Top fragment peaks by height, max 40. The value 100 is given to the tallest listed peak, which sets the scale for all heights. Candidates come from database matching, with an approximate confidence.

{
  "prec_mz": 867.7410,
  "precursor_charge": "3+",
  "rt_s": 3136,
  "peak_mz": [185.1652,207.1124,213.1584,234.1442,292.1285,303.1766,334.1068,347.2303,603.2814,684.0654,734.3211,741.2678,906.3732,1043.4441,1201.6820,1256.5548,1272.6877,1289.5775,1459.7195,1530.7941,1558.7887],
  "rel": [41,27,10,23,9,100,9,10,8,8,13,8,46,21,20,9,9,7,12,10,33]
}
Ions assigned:
mz,ion
303.1766,y2+ +QR
603.2814,y5+ +GQD
734.3211,y6+ +M
906.3732,y8+ +GD
1043.4441,y9+ +H
1256.5548,y12+ +GGV
213.1584,b2+ +LV
1459.7195,b14+
1558.7887,b15+ +V
185.1652,a2+
1530.7941,a15+
Match: LVDELSDRGFNVGGVHGDMGQDQR (0.90)
Mods: none
Calculated mass: 2600.2038 Da
Matched intensity: 70%
Bonds covered: 8 of 23
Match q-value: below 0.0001
Observed mass: 2600.201 Da

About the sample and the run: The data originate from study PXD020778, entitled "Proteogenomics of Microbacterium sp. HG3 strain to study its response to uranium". The sample was obtained from Microbacterium sp. Experimental condition: strain: HG3. The digesting enzyme was trypsin. Instrument: Q Exactive HF.